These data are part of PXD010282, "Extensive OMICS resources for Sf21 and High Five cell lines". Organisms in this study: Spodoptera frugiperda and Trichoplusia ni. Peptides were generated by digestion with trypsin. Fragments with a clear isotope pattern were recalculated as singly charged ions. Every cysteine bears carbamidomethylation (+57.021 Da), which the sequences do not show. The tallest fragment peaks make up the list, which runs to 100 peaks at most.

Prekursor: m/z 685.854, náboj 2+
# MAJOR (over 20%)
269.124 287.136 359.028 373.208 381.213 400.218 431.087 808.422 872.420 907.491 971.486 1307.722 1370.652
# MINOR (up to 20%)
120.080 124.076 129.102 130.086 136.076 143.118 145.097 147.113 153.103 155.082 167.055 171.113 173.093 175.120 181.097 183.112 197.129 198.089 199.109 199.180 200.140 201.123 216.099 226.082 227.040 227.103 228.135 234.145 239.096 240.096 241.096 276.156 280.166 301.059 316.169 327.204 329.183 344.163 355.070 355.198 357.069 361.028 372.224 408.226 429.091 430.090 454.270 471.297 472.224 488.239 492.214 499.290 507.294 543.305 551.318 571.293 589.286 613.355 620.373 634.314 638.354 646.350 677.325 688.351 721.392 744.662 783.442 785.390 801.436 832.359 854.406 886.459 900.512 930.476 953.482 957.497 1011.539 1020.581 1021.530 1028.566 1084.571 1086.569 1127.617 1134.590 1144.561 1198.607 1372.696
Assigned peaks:
| m/z | ion |
|---|---|
| 147.11 | y1+ |
| 234.15 | y2+ |
| 381.21 | y3+ |
| 551.32 | y5+ |
| 638.35 | y6+ |
| 785.39 | y7+ |
| 872.42 | y8+ |
| 971.49 | y9+ |
| 1084.57 | y10+ |
| 1198.61 | y11+ |
| 173.09 | b2+ |
| 287.14 | b3+ |
| 400.22 | b4+ |
| 499.29 | b5+ |
| 129.10 | y1-H2O+ |
| 130.09 | y1-NH3+ |
| 721.39 | y7-CH4SO+ |
| 808.42 | y8-CH4SO+ |
| 854.41 | y8-H2O+ |
| 907.49 | y9-CH4SO+ |
| 953.48 | y9-H2O+ |
| 1020.58 | y10-CH4SO+ |
| 155.08 | b2-H2O+ |
| 269.12 | b3-H2O+ |
| 145.10 | a2+ |
| 372.22 | a4+ |
| 471.30 | a5+ |
| 327.20 | int. NLV |
| 329.18 | int. TNL |
| 120.08 | imm(F) |
Putative peptide: ATNLVSM[Oxidation]SGIFSK
Estimated confidence: 99%
PTMs: oxidation on M7 | Chemical formula: C59H99N15O20S | Bond coverage: 10 of 12 | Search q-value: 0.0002 | Organism: Trichoplusia ni | Order taken from the database: A1-T2, G9-I10